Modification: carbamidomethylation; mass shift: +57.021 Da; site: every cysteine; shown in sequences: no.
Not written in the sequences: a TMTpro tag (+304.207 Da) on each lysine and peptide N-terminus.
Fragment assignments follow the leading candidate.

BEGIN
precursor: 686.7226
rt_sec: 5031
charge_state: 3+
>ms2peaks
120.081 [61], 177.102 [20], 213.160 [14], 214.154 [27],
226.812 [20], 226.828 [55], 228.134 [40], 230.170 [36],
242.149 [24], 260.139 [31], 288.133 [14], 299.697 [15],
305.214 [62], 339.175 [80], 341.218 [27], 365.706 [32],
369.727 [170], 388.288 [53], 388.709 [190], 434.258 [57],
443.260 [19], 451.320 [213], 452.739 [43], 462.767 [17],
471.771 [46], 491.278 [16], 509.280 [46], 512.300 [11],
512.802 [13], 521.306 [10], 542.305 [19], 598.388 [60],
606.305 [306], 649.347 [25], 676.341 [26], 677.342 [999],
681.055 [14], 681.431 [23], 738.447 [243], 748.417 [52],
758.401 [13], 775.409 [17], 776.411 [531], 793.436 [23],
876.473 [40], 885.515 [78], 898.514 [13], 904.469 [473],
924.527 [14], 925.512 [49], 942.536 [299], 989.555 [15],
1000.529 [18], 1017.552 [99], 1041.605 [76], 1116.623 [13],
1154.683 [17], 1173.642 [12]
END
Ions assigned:
451.320	y1 +K
598.388	y2 +F
299.697	y2(2+)
681.431	y3 +T[-18.0106]
341.218	y3(2+)
738.447	y4 +G
369.727	y4(2+)
885.515	y5 +F
443.260	y5(2+)
942.536	y6 +G
471.771	y6(2+)
1041.605	y7 +V
521.306	y7(2+)
1154.683	y8 +L
542.305	y13(3+)
434.258	b1 +E
491.278	b2 +G
606.305	b3 +D
677.342	b4 +A
776.411	b5 +V
904.469	b6 +Q
1017.552	b7 +L
1116.623	b8 +V
1173.642	b9 +G
924.527	y6-H2O
925.512	y6-NH3
462.767	y6-H2O(2+)
512.300	y7-H2O(2+)
758.401	b5-H2O
1000.529	b7-NH3
649.347	a4
748.417	a5
876.473	a6
989.555	a7
213.160	int(LV)
214.154	int(QL-CO)
228.134	int(VQ)
242.149	int(QL)
288.133	int(FGT[-18.0106])
120.081	immonium F
305.214	intact tag
512.802	y7-H2O(2+) 13C
Hits:
- EGDAVQLVGFGT[-18.0106]FK	0.90
PTMs: dehydration on T12; Molecular formula: C83[13C]14H150N18[15N]4O26; Theoretical neutral mass: 2057.1443 Da; Error: +0.8 ppm; Bond coverage: 13 of 13

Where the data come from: Digested with trypsin. The instrument was Orbitrap Fusion Lumos.